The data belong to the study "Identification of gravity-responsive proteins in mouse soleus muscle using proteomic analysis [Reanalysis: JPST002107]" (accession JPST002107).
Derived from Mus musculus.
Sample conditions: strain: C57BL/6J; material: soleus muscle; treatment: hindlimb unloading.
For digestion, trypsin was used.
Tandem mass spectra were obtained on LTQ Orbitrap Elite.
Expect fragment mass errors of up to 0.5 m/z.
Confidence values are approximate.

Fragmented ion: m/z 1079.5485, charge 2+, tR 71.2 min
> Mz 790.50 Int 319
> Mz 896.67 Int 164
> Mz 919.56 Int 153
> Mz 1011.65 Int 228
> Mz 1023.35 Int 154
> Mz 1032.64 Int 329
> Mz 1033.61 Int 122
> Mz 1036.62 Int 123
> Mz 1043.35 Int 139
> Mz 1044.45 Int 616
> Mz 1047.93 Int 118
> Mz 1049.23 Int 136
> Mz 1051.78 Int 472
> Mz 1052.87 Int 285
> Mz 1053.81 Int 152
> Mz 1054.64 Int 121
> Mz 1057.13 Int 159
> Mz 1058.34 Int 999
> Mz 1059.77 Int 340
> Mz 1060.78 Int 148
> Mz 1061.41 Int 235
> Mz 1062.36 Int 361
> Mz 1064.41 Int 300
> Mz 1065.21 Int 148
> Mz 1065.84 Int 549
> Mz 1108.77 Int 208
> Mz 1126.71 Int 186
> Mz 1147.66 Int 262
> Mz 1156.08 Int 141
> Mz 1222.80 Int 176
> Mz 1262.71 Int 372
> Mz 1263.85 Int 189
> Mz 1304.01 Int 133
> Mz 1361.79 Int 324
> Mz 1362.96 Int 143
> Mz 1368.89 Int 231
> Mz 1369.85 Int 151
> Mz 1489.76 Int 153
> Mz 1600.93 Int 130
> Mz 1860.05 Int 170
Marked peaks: y7 790.50, y8 +E 919.56, y9 +L 1032.64, y10 +D 1147.66, y11 +D 1262.71, y12 +V 1361.79, y13 +Q 1489.76, y16 +LEQ 1860.05, y17 2+ +K(+57.02) 1023.35, b7 896.67, b8 +D 1011.65, b9 +D 1126.71, b11 +LE 1368.89, y14-NH3 1600.93, b9-H2O 1108.77, b10-NH3 1222.80, y9 isotope 1033.61, y11 isotope 1263.85, y12 isotope 1362.96, b11 isotope 1369.85
Peptide candidates:
1) IK(+57.02)LEQQVDDLEGSLEQEK | 20%
2) (+57.02)-IKLEQQVDDLEGSLEQEK | 10%
3) something else | 70%
Same sequence; the site is what is uncertain.